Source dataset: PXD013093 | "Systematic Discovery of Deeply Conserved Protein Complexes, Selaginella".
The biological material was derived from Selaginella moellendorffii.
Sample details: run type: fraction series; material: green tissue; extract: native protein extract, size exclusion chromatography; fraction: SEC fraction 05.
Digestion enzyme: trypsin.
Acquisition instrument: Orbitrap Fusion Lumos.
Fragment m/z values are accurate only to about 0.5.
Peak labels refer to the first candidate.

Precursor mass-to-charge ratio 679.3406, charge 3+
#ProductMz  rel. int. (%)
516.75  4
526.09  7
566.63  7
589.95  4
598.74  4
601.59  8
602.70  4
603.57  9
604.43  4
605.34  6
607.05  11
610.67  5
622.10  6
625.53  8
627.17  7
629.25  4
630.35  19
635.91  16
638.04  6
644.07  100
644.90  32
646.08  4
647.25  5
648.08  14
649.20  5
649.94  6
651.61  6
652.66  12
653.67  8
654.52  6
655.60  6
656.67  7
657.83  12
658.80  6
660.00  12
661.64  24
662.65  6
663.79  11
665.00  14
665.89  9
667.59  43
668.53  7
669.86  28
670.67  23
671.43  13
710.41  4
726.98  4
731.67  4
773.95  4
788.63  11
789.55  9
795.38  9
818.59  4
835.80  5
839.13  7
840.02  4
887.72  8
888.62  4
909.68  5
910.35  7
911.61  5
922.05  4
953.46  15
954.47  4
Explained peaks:
y19^2+	953.46
y18^3+	607.05
y7	788.63
y5	603.57
y15^2+	795.38
y8	887.72
y5 13C	604.43
y8 13C	888.62
y6	731.67
Proposed peptide: MSGGDHIHGGTVVGKLEGER
Confidence in the match: 98%
Alternatives: none found
PTMs: none
Formula: C84H138N28O29S
Mass error: +4.6 ppm
Cleavages seen: 7 of 19
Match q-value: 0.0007
Precursor neutral mass: 2035.000 Da
Residues whose order the peaks leave open: G3-D5, H6-V12, L16-R20